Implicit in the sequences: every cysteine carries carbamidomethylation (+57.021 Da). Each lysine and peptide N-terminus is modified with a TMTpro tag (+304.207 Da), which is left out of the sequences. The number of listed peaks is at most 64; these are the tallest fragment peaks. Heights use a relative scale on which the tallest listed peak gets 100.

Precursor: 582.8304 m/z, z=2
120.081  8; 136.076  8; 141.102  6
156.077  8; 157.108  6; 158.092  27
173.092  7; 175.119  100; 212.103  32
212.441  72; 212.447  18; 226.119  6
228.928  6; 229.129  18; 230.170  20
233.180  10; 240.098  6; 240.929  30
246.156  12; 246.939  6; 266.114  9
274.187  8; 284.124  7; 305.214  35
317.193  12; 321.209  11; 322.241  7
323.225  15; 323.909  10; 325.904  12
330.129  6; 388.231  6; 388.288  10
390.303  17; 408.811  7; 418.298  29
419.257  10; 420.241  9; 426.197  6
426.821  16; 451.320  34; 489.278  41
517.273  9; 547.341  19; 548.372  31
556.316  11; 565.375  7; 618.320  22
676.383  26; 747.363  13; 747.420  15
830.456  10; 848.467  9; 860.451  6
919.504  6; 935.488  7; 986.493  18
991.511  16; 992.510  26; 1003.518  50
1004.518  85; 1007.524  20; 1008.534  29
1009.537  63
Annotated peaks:
ion	m/z
y1	175.12
y5	489.28
tag ion	305.21
b1	418.30
y1-NH3	158.09
b3	676.38
y6	618.32
b2	547.34
y2-NH3	229.13
a1	390.30
b4	747.42
y7	747.36
y3	317.19
y2	246.16
b5-H2O	830.46
b5	848.47
y1-H2O	157.11
internal EEA	330.13
b6	919.50
Peptide call: LEEATAAR
Estimated confidence: near certain
PTMs: only the fixed ones
Calculated mass: 1163.6471 Da
Precursor mass error: -0.7 ppm
Protein: Macoilin (Maco1, Q4V7D3)
Observed mass: 1163.646 Da

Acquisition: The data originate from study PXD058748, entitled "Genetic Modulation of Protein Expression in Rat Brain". The sample analysed here came from Rattus norvegicus. Conditions of this sample: material: whole brain. Proteins were subjected to digestion with trypsin. Tandem mass spectra were obtained on Orbitrap Fusion by means of HCD fragmentation.